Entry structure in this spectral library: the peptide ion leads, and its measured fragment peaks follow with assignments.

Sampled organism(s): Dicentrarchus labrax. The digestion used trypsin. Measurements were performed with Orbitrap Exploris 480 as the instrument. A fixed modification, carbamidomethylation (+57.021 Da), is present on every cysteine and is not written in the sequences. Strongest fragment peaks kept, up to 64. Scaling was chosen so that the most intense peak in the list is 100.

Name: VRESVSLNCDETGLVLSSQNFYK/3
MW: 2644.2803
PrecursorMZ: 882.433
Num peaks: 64
120.081 27 b2-NH3 2+
129.102 36 y1-H2O
130.086 14 y1-NH3
133.043 16 immonium C(cam)
136.076 26 immonium Y
138.055 16
147.113 26 y1
169.134 9
173.129 9 internal SL-CO
175.119 11
185.165 11
197.129 9
201.123 18 internal SL
202.082 8
204.087 13
228.135 11 internal LN
244.165 11
270.146 9
310.176 16 y2
357.175 17
433.206 14
457.246 8 y3
571.313 31 b5
600.299 18
652.332 15
658.358 15 b6
682.323 9 y5-NH3
686.807 8 b12-H2O 2+
695.810 10 b12 2+
715.322 19 b13-H2O 2+
724.326 15 b13 2+
743.450 13
767.351 9
771.439 28 b7
772.453 8
775.373 9
781.376 9
786.380 35 y6
855.407 11 y7-H2O
864.407 13
865.421 8
873.412 89 y7
885.481 27 b8
981.491 10
986.496 100 y8
993.515 10
1017.027 9
1045.507 9 b9
1080.555 10
1085.559 54 y9
1160.540 17 b10
1162.584 9
1194.604 10
1195.585 10 y21 2+
1198.642 9 y10
1199.606 19
1255.663 20 y11
1289.587 17 b11
1293.669 10
1299.660 10
1356.716 9 y12
1390.635 8 b12
1447.654 32 b13
1560.730 18 b14
Probability: 99%

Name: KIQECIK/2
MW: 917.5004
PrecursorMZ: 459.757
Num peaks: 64
129.102 100 y1-H2O
130.086 13 y1-NH3
133.043 4 immonium C(cam)
147.113 25 y1
195.113 2
197.142 1
197.165 21
212.139 2
214.192 4 a2
224.176 4 b2-H2O
225.159 4 b2-NH3
232.141 12
242.150 4 internal IQ
242.186 4 b2
246.128 2 internal CI-CO
258.110 3 internal QE
260.197 6 y2
274.122 2 internal CI
290.081 3 internal EC
316.167 1
325.222 1
352.236 2 b3-H2O
353.221 2 b3-NH3
370.246 2 b3
371.195 3 internal IQE
395.709 1 y6 2+
400.128 2 internal QEC-H2O
401.114 6
418.139 8 internal QEC
420.228 13 y3
422.205 1
440.215 3
442.732 1
443.228 1
450.750 1 precursor-H2O 2+
451.244 28 precursor-NH3 2+
482.264 2 b4-NH3
499.286 4 b4
503.220 1
513.211 1
514.200 1
516.316 2
531.223 8 internal IQEC
532.235 2
549.272 16 y4
568.303 1
614.296 2
626.297 2
641.312 2 b5-H2O
642.294 5 b5-NH3
644.306 2
659.317 21 b5
660.307 27 y5-NH3
664.371 1
677.329 52 y5
688.296 2
727.387 2
744.411 4 a6
745.388 1
755.372 2 b6-NH3
772.405 5 b6
773.397 3
790.414 57 y6
800.399 4
Probability: 99%

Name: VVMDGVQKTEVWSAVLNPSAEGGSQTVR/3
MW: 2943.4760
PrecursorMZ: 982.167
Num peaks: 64
120.081 6
126.055 5
129.102 10
130.065 15
133.043 5
136.076 15
138.055 20
159.092 40 immonium W
168.066 8
171.149 10 a2
175.119 9 y1
186.076 5
199.144 11 b2
204.087 11
258.109 5 internal AEG
261.160 5
274.091 6
292.133 6
327.146 5
347.197 7
357.175 9
462.220 10
544.770 23 y11 2+
593.808 5 b11 2+
598.335 5
625.281 8
635.267 5
686.854 6 b12 2+
704.368 19 y7
707.353 5
721.363 9 b13-H2O 2+
730.363 9 b13 2+
736.312 8
753.342 13
756.879 13 b14-H2O 2+
764.309 7
828.372 11
833.413 11 y8
835.347 8
904.449 12 y9
963.441 5
964.458 7
991.481 14 y10
998.486 7
1070.525 6 b10-NH3
1087.556 9 b10
1088.534 100 y11
1113.508 19
1144.618 5
1157.562 6
1185.553 5 y12-NH3
1186.612 24 b11
1202.577 45 y12
1212.578 5
1213.552 15
1312.668 6
1315.658 22 y13
1326.650 10
1328.645 6
1372.664 7
1414.731 7 y14
1477.784 8
1488.705 5
1530.766 5 b14
Probability: 99%